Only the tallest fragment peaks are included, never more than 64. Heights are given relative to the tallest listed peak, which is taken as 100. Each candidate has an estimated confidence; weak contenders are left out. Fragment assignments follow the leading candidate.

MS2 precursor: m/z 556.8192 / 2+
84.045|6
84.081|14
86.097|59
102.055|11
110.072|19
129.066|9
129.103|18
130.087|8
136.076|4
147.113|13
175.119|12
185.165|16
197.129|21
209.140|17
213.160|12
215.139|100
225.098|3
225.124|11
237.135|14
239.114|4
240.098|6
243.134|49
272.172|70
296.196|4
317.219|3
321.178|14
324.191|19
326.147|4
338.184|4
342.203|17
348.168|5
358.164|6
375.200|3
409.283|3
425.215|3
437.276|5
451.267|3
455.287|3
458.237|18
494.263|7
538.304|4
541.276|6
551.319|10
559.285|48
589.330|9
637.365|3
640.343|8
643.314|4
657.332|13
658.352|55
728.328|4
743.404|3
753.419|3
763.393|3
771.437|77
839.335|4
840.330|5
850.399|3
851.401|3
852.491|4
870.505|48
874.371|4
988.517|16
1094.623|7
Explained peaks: 147.11: y1 +K; 321.18: y3 +SS; 458.24: y4 +H; 559.29: y5 +T; 658.35: y6 +V; 771.44: y7 +L; 870.51: y8 +V; 243.13: b2 +EI; 342.20: b3 +V; 455.29: b4 +L; 129.10: y1-H2O; 130.09: y1-NH3; 541.28: y5-H2O; 640.34: y6-H2O; 852.49: y8-H2O; 225.12: b2-H2O; 324.19: b3-H2O; 437.28: b4-H2O; 102.06: a1; 215.14: a2; 185.17: IV-CO internal; 213.16: IV internal; 225.10: HS internal; 239.11: TH internal; 326.15: THS internal; 338.18: VTH internal; 425.22: VTHS internal; 451.27: LVTH internal; 84.05: imm(E-H2O); 84.08: imm(K-NH3); 86.10: imm(L/I); 110.07: imm(H)
Possible sequences:
1) EIVLVTHSSK: 99%
Mass error: +0.1 ppm
Cleavages seen: 7 of 9
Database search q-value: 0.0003
Neutral mass: 1111.624 Da

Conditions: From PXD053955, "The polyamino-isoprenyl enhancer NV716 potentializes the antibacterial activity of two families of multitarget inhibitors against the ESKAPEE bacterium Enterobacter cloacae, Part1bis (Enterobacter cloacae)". Organism of origin: Enterobacter cloacae. The sample: strain: ATCC 23355; material: cell lysate; extract: streptavidin enrichment of click-labelled proteins. The protease used was trypsin. Instrument = Q Exactive Plus. Processing: isotope clusters collapsed and converted to charge 1; other peaks left as measured.